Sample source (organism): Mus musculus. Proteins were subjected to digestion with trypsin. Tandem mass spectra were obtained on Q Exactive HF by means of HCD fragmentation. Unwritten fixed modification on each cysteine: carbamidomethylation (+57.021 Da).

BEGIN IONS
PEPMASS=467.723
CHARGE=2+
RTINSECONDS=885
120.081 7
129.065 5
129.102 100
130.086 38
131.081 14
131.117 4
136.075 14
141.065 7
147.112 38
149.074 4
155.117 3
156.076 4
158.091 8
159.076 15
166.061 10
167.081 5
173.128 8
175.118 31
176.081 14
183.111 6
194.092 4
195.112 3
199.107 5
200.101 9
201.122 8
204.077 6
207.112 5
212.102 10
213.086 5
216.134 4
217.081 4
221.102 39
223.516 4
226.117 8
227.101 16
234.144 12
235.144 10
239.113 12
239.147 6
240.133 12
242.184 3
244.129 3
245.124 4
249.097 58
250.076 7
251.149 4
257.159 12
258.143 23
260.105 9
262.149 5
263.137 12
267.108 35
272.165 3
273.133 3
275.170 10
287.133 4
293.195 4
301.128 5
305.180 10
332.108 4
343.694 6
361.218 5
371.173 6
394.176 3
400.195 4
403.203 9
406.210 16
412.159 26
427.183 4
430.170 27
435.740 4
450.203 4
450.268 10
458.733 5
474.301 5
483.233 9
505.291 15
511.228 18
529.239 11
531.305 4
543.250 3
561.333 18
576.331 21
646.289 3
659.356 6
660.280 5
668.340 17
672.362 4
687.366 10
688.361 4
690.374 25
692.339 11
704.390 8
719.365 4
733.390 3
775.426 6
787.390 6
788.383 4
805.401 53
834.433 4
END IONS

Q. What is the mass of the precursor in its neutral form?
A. 933.431 Da, which is the difference m/z − 1.00728 multiplied by 2.

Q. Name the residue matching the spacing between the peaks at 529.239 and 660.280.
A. The separation is 131.041, consistent with methionine (M) at residue mass 131.040.

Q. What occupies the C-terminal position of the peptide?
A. K, that is, lysine.

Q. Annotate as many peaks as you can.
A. 147.112 [y1 +K], 275.170 [y2 +Q], 406.210 [y3 +M], 668.340 [y5 +YV], 805.401 [y6 +H], 403.203 [y6^2], 267.108 [b2 +EH], 430.170 [b3 +Y], 529.239 [b4 +V], 660.280 [b5 +M], 129.102 [y1-H2O], 130.086 [y1-NH3], 257.159 [y2-H2O], 258.143 [y2-NH3], 249.097 [b2-H2O], 412.159 [b3-H2O], 511.228 [b4-H2O], 239.113 [a2], 394.176 [internal YVM], 400.195 [internal HYV], 136.075 [imm(Y)]

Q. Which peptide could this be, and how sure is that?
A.
1) EHYVMQK (confidence 0.99)

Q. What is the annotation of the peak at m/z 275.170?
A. m/z 275.170 is assigned as y2, that is, the last 2 residues (QK), charge 1+.

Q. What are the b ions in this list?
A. b2, b3, b4 and b5.